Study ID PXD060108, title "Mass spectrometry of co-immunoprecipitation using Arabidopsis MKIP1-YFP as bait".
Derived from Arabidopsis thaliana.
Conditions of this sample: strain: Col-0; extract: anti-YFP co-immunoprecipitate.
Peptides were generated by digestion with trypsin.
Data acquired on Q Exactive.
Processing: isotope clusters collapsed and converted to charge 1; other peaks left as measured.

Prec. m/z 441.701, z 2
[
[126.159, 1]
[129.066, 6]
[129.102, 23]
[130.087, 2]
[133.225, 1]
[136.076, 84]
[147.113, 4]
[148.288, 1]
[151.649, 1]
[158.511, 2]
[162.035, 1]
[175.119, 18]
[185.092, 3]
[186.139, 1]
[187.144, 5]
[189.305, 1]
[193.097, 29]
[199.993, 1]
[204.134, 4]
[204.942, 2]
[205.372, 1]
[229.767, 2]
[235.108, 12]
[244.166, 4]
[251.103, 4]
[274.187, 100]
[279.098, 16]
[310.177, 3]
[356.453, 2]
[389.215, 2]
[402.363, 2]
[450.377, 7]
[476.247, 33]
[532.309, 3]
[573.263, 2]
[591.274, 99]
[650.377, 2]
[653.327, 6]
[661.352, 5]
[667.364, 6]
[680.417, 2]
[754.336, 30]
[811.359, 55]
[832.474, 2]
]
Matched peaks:
mz,ion
175.119,y1 +R
274.187,y2 +V
389.215,y3 +D
476.247,y4 +S
591.274,y5 +D
754.336,y6 +Y
811.359,y7 +G
129.066,b2 +AG
573.263,y5-H2O
251.103,int(YD-CO)
279.098,int(YD)
136.076,imm Y
First choice: AGYDSDVR
Chance of being right: 99%
Modified residues: none; Calculated monoisotopic mass: 881.3879 Da; Bonds covered: 7 of 7; Precursor neutral mass: 881.387 Da